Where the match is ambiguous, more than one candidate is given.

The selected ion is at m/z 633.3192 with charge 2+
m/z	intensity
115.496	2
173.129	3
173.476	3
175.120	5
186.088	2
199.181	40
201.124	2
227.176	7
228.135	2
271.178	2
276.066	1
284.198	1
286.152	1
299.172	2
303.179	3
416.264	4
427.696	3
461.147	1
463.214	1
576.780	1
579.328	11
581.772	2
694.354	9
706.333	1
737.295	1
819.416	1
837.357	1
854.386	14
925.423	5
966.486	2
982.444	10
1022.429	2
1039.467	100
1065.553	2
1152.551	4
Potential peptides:
* LIGGAC[+57.0215]DYLQR [99%]
Formula: C54H88N16O17S
Calculated mass: 1264.6234 Da
Share of listed intensity explained: 90%
Source protein: 6,7-dimethyl-8-ribityllumazine synthase (ribH, P61940)
Residues: 33-43
Organism: Nitratidesulfovibrio vulgaris
Residues the ladder does not order: none
What each peak is:
y1+: 175.120
int(GGA): 186.088
a2+: 199.181
b2+: 227.176
int(IGG): 228.135
int(C[+57.0215]D): 276.066
b3+: 284.198
y2-NH3+: 286.152
int(IGGA): 299.172
y2+: 303.179
y3+: 416.264
y6++: 427.696
y7++: 463.214
y10++: 576.780
y4+: 579.328
y5+: 694.354
y6-NH3+: 837.357
y6+: 854.386
y7+: 925.423
y8+: 982.444
y9+: 1039.467
y10+: 1152.551

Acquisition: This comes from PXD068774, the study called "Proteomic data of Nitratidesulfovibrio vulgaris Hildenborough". The sample comes from Nitratidesulfovibrio vulgaris str. Hildenborough. The sample: strain: Hildenborough DSM 644; material: whole cell pellet; treatment: no sulfamethoxazole; dose: 0 µM; medium: hydrogen, acetate, sulfate; time: day 31, late stationary phase; extract: tryptic digest of crude extract. The protease used was trypsin. Spectra were acquired by HCD fragmentation; the instrument was Orbitrap Fusion.